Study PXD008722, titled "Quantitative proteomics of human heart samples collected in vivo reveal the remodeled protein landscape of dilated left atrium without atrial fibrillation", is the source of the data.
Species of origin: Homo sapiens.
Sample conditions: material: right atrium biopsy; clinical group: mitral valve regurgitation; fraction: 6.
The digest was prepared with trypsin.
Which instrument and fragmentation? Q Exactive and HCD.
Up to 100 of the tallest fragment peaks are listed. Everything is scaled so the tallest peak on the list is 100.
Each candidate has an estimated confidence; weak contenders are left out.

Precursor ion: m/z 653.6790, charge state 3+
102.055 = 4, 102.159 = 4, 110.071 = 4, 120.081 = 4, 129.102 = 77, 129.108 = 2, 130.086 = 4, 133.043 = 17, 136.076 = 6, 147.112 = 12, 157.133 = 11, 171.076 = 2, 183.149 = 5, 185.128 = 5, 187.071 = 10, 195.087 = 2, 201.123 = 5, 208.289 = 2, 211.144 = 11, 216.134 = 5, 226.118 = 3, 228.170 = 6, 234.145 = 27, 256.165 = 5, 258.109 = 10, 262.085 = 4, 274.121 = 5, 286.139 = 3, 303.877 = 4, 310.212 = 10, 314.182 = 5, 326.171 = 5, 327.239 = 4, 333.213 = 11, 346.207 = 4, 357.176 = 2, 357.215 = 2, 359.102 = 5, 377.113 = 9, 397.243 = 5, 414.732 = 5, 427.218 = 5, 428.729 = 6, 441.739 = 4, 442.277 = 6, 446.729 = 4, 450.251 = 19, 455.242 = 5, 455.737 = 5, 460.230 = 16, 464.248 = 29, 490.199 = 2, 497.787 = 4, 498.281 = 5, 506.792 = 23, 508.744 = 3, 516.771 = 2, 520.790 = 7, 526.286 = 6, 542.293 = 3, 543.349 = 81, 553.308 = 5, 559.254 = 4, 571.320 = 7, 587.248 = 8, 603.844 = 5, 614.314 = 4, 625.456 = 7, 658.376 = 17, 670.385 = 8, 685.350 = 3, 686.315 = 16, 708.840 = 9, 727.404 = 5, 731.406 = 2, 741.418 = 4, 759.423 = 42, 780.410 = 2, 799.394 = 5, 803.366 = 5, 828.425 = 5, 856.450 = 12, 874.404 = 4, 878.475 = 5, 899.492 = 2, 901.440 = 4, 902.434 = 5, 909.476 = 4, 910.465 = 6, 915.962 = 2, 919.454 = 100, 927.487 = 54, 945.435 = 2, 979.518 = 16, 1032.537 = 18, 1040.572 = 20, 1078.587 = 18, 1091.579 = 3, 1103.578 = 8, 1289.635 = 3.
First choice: KNAKEVGEAIC(cam)TDPLVSK, secure, 99%
Modifications: carbamidomethylation on C11
Molecular formula: C83H143N23O29S
Calculated mass: 1958.0143 Da
Matched intensity: 76%
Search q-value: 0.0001
Source protein: Succinate-semialdehyde dehydrogenase, mitochondrial (ALDH5A1, P51649)
Protein's organism: Homo sapiens
Observed mass: 1958.015 Da
Residues whose order the peaks leave open: N2-A3, P14-L15
Fragment ions: 102.055 Imm-E | 129.102 y1-18 | 130.086 y1-17 | 133.043 Imm-C(cam) | 147.112 y1 | 157.133 int(AI-28) | 183.149 int(PL-28) | 185.128 int(AI) | 187.071 int(GE) | 211.144 int(PL) | 216.134 y2-18 | 226.118 b2-17 | 234.145 y2 | 258.109 int(GEA) | 262.085 int(C(cam)T) | 274.121 int(IC(cam)) | 286.139 int(EVG) | 310.212 int(PLV) | 314.182 b3 | 326.171 int(DPL) | 333.213 y3 | 357.176 int(VGEA) | 357.215 int(KEV) | 359.102 int(C(cam)TD-18) | 377.113 int(C(cam)TD) | 397.243 int(PLVS) | 427.218 int(TDPL) | 428.729 b8^2+ | 442.277 b4 | 455.242 b9-18^2+ | 455.737 b9-17^2+ | 460.230 y8^2+ | 464.248 b9^2+ | 490.199 int(IC(cam)TD) | 516.771 y9^2+ | 520.790 b10^2+ | 543.349 y5 | 553.308 b5-18 | 571.320 b5 | 658.376 y6 | 670.385 b6 | 708.840 b13^2+ | 727.404 b7 | 741.418 y7-18 | 759.423 y7 | 856.450 b8 | 899.492 a9 | 901.440 y8-18 | 902.434 y8-17 | 909.476 b9-18 | 910.465 b9-17 | 915.962 y17^2+ | 919.454 y8 | 927.487 b9 | 1032.537 y9 | 1040.572 b10 | 1103.578 y10 | 1289.635 y12